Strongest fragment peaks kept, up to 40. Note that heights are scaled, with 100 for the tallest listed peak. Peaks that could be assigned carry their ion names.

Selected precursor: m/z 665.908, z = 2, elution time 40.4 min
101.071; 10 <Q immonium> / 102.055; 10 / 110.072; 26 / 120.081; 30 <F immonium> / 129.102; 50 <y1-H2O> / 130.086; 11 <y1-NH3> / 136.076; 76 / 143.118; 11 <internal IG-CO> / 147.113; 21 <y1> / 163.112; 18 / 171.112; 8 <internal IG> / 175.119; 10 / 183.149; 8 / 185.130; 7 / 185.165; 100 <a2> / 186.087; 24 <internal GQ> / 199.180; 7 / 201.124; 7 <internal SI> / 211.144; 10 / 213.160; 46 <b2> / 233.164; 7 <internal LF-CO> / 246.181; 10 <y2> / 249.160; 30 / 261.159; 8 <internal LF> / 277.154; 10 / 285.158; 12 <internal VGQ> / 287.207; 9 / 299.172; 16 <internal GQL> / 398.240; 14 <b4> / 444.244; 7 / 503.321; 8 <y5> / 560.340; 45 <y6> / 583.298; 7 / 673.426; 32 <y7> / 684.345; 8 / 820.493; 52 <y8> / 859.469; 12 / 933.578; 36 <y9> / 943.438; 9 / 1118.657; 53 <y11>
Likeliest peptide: LVGQLFIGGSIVK, secure
PTMs: none
Calculated mass: 1329.8020 Da
Matched intensity: 70%
Cleavages seen: 8 of 12

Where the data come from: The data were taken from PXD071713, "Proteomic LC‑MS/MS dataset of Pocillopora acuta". The biological source of the sample is Pocillopora acuta. The study asks which coral proteins change at the onset of metamorphosis, from swimming planula to the metamorphosis-committed settler (stage 4). Pools of larvae from distinct brooding Pocillopora acuta parent colonies were sampled at both stages to consider maternal carry-over effects. Sample details: material: whole larvae (pool of 10); time: stage 4 settler. The protein sample was treated with trypsin for digestion. Instrument and fragmentation method: Q Exactive HF, HCD.